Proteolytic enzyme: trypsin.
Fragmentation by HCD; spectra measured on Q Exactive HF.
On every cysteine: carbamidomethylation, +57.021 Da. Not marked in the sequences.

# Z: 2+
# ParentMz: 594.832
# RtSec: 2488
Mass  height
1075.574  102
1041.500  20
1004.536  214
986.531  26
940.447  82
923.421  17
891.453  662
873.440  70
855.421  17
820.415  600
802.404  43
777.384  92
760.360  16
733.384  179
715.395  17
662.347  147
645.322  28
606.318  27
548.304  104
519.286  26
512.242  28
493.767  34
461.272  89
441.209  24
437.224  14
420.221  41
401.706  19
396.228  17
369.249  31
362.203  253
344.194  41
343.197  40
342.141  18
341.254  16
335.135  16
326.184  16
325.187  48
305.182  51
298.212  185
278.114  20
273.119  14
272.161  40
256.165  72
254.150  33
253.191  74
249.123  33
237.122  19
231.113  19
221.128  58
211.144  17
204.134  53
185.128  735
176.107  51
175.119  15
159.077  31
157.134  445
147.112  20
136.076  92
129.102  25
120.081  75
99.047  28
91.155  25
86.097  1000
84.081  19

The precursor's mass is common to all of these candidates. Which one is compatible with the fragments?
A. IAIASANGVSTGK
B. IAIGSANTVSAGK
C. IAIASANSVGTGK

Which one? C, IAIASANSVGTGK.

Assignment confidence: 0.99
Assignments: [(147.112, "y1"), (204.134, "y2"), (305.182, "y3"), (362.203, "y4"), (461.272, "y5"), (548.304, "y6"), (662.347, "y7"), (733.384, "y8"), (820.415, "y9"), (891.453, "y10"), (1004.536, "y11"), (1075.574, "y12"), (185.128, "b2"), (298.212, "b3"), (369.249, "b4"), (129.102, "y1-H2O"), (344.194, "y4-H2O"), (645.322, "y7-NH3"), (802.404, "y9-H2O"), (401.706, "y9-H2O²⁺"), (873.440, "y10-H2O"), (437.224, "y10-H2O²⁺"), (986.531, "y11-H2O"), (493.767, "y11-H2O²⁺"), (157.134, "a2"), (341.254, "a4"), (159.077, "int(AS)"), (254.150, "int(IAS-H2O)"), (256.165, "int(AIA)"), (272.161, "int(IAS)"), (273.119, "int(SAN)"), (343.197, "int(AIAS)"), (84.081, "Imm-K-NH3"), (86.097, "Imm-L/I")]
Likely interfering peptide: FTYNGSVSASR (2+), giving y1 175.119, b2 249.123, y4 420.221, y5 519.286, y6 606.318, y8 777.384, y9 940.447, y10 1041.500